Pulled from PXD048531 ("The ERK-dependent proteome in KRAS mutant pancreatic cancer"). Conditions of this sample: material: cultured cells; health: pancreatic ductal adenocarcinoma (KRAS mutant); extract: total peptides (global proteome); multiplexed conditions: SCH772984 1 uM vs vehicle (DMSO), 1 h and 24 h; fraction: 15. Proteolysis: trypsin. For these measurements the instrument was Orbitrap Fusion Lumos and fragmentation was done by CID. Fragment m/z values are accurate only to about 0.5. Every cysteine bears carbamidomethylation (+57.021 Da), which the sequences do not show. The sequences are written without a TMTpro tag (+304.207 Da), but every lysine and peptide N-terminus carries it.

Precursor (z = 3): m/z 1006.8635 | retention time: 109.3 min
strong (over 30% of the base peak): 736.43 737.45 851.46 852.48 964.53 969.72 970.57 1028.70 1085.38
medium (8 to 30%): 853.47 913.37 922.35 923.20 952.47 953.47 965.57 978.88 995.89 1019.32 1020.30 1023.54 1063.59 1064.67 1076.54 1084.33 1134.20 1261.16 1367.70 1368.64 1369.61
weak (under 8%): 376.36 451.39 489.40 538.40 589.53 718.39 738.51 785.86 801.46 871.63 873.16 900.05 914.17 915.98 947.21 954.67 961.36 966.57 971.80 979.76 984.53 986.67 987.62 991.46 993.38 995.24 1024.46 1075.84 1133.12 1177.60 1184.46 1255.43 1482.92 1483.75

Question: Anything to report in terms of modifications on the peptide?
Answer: No modification to report.

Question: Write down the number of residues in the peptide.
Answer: It contains 23 residues.

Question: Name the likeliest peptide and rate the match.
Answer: {"ALFCGVACALDSDGTLVLDPTSK": "99%"}

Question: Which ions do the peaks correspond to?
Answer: 851.46 (y5), 969.72 (b16-H2O++), 736.43 (y4), 964.53 (y6), 852.48 (y5 13C), 737.45 (y4 13C), 965.57 (y6 13C), 913.37 (b15-H2O++ or b15-NH3++), 1063.59 (y7), 922.35 (b15++), 952.47 (b6), 1023.54 (b7), 1367.70 (b10), 953.47 (b6 13C), 978.88 (b16++), 1024.46 (b7 13C), 538.40 (y2), 1133.12 (b19-H2O++), 451.39 (y1), 718.39 (y4-H2O), 871.63 (b14++), 489.40 (b2), 376.36 (b1)

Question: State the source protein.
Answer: Exosome complex component RRP46 (EXOSC5, Q9NQT4), residues 150 to 172.

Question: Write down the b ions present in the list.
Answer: b1, b2, b6, b7, b10, b14, b15 and b16.

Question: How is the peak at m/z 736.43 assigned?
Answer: The m/z 736.43 peak is y4, meaning the last 4 residues (PTSK), charge 1+.

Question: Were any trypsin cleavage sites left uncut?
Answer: There are none.